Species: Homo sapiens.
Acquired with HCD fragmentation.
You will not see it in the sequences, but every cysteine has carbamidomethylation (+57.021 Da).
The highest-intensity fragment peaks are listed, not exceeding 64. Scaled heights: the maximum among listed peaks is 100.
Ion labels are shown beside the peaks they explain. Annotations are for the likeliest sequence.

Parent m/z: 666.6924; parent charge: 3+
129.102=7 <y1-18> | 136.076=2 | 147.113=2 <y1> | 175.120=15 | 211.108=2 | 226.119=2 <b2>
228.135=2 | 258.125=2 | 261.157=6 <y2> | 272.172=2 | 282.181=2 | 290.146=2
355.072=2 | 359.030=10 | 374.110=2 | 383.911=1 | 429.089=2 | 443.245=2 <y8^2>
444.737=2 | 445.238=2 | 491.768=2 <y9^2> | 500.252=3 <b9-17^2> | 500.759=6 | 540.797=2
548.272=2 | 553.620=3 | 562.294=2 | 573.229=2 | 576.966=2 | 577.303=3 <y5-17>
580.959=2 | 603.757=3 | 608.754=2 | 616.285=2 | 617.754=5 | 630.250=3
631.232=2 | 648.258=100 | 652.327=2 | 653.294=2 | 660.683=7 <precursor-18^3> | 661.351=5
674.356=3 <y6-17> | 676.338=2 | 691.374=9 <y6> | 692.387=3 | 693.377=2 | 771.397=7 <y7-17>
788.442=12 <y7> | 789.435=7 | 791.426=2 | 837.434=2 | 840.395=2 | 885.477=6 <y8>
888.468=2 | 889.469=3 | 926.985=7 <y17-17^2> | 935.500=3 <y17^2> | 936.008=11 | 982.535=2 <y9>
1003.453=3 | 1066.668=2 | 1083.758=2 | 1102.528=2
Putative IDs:
1. QPTGIHREPPPPPFSVNK (strong)
PTMs: none | Error: +3.5 ppm | Backbone bonds with an ion: 8 of 17 | Protein match: Inositol polyphosphate 5-phosphatase OCRL (OCRL, Q01968) | Location: 169-186 | Protein's organism: Homo sapiens